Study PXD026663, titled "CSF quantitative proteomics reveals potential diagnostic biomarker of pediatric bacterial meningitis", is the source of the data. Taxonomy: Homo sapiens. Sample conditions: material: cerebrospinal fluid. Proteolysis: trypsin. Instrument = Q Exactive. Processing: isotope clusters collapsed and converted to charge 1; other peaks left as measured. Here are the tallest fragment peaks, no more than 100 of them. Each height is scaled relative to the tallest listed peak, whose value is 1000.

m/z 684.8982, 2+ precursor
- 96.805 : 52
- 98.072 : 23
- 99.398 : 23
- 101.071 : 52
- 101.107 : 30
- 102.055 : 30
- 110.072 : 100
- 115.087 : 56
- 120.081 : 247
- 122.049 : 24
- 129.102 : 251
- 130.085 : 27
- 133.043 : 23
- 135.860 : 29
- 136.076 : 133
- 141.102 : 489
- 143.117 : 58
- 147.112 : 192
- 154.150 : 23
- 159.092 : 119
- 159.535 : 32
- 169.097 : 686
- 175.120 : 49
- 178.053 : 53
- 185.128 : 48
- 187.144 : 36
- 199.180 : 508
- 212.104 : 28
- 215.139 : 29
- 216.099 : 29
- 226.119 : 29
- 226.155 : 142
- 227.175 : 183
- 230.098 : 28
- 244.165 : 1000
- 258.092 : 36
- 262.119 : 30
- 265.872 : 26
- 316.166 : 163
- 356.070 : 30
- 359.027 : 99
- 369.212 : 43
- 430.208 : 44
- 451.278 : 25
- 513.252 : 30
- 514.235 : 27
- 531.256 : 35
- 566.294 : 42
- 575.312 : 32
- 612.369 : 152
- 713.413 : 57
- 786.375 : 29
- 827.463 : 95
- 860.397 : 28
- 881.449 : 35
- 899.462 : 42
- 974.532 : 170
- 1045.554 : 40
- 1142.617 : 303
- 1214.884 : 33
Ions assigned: 147.112 y1+, 244.165 y2+, 612.369 y6+, 713.413 y7+, 827.463 y8+, 974.532 y9+, 1045.554 y10+, 1142.617 y11+, 227.175 b2+, 129.102 y1-H2O+, 130.085 y1-NH3+, 226.155 y2-H2O+, 199.180 a2+, 141.102 int(PA-CO), 169.097 int(PA), 216.099 int(NT), 262.119 int(FN), 316.166 int(PAF), 369.212 int(PTGI), 430.208 int(PAFN), 531.256 int(PAFNT), 101.107 immonium K, 120.081 immonium F
Sequence: LLPAFNTPTGIPK (99%)
PTMs: none
Chemical formula: C65H105N15O17
Calculated mass: 1367.7813 Da
Mass error: +0.4 ppm
Explained intensity: 76%
From protein: Mannosyl-oligosaccharide 1,2-alpha-mannosidase IC (MAN1C1, Q9NR34)
Position in protein: 291-303
Measured neutral mass: 1367.782 Da
Order not fixed by the main ion series: P8-I11